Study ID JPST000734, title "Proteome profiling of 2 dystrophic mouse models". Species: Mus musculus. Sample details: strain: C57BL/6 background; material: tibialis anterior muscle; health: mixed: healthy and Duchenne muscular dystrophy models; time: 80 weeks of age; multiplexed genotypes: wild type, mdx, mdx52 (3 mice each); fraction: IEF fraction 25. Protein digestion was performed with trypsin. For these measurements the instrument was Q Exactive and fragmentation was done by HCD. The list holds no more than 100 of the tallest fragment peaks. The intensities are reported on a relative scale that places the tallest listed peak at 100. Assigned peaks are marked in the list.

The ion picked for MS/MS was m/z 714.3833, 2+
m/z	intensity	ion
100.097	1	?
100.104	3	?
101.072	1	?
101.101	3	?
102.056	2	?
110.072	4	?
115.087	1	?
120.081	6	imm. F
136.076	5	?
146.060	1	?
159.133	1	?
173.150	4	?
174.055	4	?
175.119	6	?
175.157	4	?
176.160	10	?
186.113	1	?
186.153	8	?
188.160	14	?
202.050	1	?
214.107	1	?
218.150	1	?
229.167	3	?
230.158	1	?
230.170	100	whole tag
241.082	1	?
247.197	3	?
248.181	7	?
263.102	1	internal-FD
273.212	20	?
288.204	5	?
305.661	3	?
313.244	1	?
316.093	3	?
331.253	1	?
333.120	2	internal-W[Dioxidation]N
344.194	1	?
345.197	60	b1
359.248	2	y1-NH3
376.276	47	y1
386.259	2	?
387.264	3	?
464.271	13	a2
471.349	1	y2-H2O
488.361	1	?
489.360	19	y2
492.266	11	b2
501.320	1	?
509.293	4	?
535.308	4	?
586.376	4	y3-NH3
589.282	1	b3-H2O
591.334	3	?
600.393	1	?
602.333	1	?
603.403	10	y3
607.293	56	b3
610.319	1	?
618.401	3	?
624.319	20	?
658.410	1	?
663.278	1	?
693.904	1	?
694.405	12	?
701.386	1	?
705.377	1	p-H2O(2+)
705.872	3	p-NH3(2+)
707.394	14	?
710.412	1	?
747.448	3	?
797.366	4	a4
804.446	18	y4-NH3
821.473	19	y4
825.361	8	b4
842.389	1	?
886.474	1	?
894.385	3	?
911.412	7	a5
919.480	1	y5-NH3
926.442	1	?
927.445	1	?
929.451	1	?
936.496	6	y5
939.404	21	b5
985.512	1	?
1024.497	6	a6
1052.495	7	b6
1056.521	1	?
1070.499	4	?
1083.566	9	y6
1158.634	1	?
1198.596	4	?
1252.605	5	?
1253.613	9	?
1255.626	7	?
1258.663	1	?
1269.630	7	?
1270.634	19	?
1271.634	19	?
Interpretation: [TMT6plex]-DFDW[Dioxidation]NLK[TMT6plex]
How sure: 90%
Mods: a TMT 6/10/11-plex tag on the N-terminus, dioxidation on W4 and a TMT 6/10/11-plex tag on K7 | Formula: C60[13C]8H100N12[15N]2O19 | Calculated monoisotopic mass: 1426.7498 Da | Intensity explained: 60% | Bonds covered: 6 of 6